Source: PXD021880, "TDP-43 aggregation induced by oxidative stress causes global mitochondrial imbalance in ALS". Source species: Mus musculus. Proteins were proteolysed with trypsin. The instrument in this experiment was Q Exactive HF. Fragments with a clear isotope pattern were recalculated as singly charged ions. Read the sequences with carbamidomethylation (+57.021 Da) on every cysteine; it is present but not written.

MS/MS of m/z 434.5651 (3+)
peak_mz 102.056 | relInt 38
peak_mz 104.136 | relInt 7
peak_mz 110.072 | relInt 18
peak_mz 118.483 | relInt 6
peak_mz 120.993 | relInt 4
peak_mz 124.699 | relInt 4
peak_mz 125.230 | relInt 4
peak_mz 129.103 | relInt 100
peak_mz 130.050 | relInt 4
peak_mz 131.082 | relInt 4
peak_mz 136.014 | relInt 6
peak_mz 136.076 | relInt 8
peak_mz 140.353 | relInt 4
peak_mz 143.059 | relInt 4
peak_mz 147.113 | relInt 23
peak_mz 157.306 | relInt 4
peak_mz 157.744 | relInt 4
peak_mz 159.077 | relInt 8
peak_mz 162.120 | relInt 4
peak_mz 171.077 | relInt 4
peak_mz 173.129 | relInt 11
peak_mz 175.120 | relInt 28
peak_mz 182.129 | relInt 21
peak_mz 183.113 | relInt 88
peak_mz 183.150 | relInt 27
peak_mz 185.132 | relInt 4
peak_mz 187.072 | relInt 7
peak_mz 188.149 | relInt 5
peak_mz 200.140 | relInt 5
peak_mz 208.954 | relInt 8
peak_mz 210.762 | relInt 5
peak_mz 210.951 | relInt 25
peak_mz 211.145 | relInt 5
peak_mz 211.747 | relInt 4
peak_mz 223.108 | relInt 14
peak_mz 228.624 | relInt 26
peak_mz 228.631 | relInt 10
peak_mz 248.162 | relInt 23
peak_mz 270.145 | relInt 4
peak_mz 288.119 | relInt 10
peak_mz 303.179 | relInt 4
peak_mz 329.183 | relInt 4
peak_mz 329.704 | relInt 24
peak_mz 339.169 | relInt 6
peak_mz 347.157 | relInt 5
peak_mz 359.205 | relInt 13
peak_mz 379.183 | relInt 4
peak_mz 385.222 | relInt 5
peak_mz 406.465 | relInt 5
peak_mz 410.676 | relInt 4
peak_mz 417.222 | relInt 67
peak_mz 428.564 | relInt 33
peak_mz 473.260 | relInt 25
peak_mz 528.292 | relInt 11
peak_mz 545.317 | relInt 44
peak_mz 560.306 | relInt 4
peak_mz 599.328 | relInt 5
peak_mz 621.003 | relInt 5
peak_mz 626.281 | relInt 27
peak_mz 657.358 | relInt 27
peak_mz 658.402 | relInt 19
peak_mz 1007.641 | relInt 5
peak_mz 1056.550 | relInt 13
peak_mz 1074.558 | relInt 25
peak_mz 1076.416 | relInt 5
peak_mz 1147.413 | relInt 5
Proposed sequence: QVESAELKNQR
Confidence: 99%
Molecular formula: C53H92N18O20
Monoisotopic mass: 1300.6735 Da
Precursor mass error: -0.0 ppm
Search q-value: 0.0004
Protein's organism: Mus musculus
Measured neutral mass: 1300.673 Da
Order taken from the database: Q1-V2, S4-E6
Fragment assignments:
m/z 102.056: E immonium
m/z 175.120: y1
m/z 200.140: a2
m/z 288.119: internal ESA
m/z 303.179: y2
m/z 329.183: a3
m/z 329.704: y5(2+)
m/z 339.169: b3-H2O
m/z 385.222: y6-H2O(2+)
m/z 417.222: y3
m/z 428.564: p-H2O(3+)
m/z 473.260: y8(2+)
m/z 528.292: y4-NH3
m/z 545.317: y4
m/z 626.281: b6-H2O
m/z 658.402: y5
m/z 1056.550: y9-H2O
m/z 1074.558: y9